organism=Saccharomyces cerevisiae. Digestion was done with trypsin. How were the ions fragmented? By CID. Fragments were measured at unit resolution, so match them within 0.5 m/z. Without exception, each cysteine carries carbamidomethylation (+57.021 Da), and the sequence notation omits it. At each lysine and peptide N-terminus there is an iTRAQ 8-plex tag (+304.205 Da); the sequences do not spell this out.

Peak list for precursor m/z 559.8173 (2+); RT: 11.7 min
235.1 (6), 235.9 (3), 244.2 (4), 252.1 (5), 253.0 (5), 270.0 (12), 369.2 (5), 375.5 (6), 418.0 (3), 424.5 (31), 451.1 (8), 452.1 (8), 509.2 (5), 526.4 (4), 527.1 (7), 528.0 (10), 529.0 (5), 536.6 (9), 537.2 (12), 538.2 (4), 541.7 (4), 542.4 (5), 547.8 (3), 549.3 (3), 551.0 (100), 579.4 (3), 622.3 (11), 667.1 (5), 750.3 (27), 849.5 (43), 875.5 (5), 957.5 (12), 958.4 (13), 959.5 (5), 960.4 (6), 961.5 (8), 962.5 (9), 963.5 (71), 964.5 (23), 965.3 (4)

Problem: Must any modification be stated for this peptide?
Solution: No modification to report.

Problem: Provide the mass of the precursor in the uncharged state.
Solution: Result 1117.620 Da; calc: (m/z − 1.00728) × 2.

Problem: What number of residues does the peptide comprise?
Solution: A total of 7 residues.

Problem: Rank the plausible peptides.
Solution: FGIQVNH
Match probability: 99%

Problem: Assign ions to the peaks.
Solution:
  551.0 p-H2O^2
  963.5 b6
  849.5 b5
  750.3 b4
  964.5 b6 13C
  270.0 y2
  622.3 b3
  253.0 y2-NH3
  509.2 b2
  252.1 y2-H2O
  369.2 y3

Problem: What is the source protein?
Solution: Adenylyl cyclase-associated protein (SRV2, P17555), residues 447 to 453.

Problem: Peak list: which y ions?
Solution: y2 and y3.

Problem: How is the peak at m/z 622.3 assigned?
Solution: You are looking at b3 at m/z 622.3, which corresponds to the first 3 residues (FGI), charge 1+.

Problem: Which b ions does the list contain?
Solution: b2, b3, b4, b5 and b6.